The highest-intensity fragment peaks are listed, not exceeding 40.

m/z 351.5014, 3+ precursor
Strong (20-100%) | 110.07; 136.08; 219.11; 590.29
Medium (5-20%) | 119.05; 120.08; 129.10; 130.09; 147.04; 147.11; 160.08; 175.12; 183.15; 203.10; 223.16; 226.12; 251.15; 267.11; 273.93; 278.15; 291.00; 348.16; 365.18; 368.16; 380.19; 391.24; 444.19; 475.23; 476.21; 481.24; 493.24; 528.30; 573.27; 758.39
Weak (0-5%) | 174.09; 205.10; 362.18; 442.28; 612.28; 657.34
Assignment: YMTEHLMK
Est. probability: 99%
Mods: none | Elemental formula: C46H73N11O13S2 | Calculated monoisotopic mass: 1051.4831 Da | Precursor mass error: -0.7 ppm | Matched intensity: 47% | Bonds covered: 6 of 7 | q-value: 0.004 | Measured neutral mass: 1051.482 Da
Assigned peaks: 147.11 (y1), 278.15 (y2), 391.24 (y3), 528.30 (y4), 657.34 (y5), 758.39 (y6), 129.10 (y1-H2O), 130.09 (y1-NH3), 267.11 (a2), 362.18 (int EHL-H2O), 368.16 (int TEH), 380.19 (int EHL), 481.24 (int TEHL), 110.07 (immonium H), 136.08 (immonium Y)

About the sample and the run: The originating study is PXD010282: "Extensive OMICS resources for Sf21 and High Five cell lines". Organisms in this study: Spodoptera frugiperda and Trichoplusia ni. enzyme=trypsin. Where isotope peaks gave a fragment's charge, it was converted to its singly charged m/z.